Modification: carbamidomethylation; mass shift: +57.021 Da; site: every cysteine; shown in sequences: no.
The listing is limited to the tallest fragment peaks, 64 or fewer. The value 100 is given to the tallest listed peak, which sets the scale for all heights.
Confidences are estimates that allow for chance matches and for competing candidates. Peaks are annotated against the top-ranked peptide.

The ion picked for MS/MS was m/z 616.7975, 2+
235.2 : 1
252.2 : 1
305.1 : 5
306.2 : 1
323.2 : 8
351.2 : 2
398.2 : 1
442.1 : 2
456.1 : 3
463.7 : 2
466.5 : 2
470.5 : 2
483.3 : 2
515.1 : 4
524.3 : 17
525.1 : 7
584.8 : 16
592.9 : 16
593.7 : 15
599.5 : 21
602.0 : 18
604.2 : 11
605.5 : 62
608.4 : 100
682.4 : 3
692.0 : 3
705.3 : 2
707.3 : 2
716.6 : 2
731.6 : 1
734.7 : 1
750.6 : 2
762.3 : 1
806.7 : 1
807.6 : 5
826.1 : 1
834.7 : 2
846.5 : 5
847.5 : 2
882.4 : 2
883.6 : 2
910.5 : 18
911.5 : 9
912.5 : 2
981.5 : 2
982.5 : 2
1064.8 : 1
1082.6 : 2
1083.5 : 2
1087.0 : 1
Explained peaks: 910.5 y8; 456.1 y8^2; 524.3 y9^2; 323.2 b3; 682.4 b6; 305.1 b3-H2O; 911.5 y8 13C
Best candidate: ANHPM(ox)DAEVTK(+4)
Certainty: 99%
Other contenders: -
Explained intensity: 16% | Bond coverage: 3 of 10 | From protein: AP-2 complex subunit alpha-1 (AP2A1, O95782) | Species: Homo sapiens

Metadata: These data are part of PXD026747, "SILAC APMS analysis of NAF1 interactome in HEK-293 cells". Source organism: Homo sapiens. Digested with trypsin. MS instrument: LTQ Orbitrap Elite. Low-resolution MS/MS; allow 0.5 m/z on fragment masses.